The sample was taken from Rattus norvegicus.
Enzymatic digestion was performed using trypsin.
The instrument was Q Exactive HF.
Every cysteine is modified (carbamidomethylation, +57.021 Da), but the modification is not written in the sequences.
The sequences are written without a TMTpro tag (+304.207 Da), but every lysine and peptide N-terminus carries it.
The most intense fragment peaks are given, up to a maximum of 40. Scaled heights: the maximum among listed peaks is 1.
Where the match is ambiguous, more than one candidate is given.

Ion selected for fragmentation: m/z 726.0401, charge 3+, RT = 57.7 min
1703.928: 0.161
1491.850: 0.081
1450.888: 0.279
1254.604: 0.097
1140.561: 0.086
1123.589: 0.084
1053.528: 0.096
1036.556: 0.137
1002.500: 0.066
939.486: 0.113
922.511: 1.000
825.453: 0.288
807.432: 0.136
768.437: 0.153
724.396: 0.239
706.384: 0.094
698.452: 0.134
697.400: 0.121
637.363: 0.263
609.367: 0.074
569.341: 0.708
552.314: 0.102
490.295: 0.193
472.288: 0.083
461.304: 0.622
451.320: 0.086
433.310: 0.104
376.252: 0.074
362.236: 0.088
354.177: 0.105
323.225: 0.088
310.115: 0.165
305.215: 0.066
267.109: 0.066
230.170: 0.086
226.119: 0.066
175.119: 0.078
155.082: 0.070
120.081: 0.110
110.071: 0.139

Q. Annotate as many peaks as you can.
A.
120.08 → imm F
155.08 → PG internal
175.12 → y1
226.12 → QP internal
305.22 → intact tag
354.18 → PGAQ internal
376.25 → b1
472.29 → y4
490.30 → b2
552.31 → y5-NH3
569.34 → y5
609.37 → a3
637.36 → b3
697.40 → y6
706.38 → b4-H2O
724.40 → b4
768.44 → y7
807.43 → b5-H2O
922.51 → y9
939.49 → b6
1036.56 → y10
1053.53 → b7
1123.59 → y11
1140.56 → b8
1254.60 → b9

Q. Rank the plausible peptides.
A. ANFSTNNSNPGAQPPSLR
Confidence: very high